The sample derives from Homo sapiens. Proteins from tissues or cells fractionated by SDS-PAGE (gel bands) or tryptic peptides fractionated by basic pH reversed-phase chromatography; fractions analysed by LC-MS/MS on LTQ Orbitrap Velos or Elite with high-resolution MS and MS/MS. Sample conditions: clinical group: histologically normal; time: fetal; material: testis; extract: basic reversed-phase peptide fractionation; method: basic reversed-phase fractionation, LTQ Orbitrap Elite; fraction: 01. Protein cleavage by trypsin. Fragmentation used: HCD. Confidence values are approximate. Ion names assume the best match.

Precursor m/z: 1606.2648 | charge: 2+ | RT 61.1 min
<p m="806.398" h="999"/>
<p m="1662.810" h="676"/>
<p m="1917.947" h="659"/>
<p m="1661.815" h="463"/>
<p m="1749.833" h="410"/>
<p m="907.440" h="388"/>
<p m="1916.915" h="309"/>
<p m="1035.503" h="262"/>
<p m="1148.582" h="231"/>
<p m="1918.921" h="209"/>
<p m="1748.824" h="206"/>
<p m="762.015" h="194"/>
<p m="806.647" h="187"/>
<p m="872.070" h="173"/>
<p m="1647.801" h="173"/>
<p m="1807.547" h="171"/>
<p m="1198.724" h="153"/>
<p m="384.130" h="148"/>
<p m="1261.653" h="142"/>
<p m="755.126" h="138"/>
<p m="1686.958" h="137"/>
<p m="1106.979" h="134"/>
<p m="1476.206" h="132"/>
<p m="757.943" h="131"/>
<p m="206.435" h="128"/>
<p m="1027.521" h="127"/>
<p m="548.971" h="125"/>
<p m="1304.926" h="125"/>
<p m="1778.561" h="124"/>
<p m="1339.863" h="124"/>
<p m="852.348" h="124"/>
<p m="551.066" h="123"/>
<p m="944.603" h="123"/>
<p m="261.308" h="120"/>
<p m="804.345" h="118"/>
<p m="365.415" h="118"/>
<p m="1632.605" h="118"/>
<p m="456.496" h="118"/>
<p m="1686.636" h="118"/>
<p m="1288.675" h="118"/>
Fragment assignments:
  804.345 b(9)
  806.398 y(6)
  907.440 y(7)
  1035.503 y(8)
  1148.582 y(9)
  1261.653 y(10)
  1661.815 y(14)
  1662.810 y(14) isotope
  1748.824 y(15)
  1749.833 y(15) isotope
  1916.915 y(17)
Potential peptides:
#1 VASSSSGNNFLSGSPASPMGDILQTPQFQMR | 0.90
PTMs: none | Monoisotopic mass: 3210.5074 Da | Mass error: +2.4 ppm | Share of listed intensity explained: 48% | Protein's organism: Homo sapiens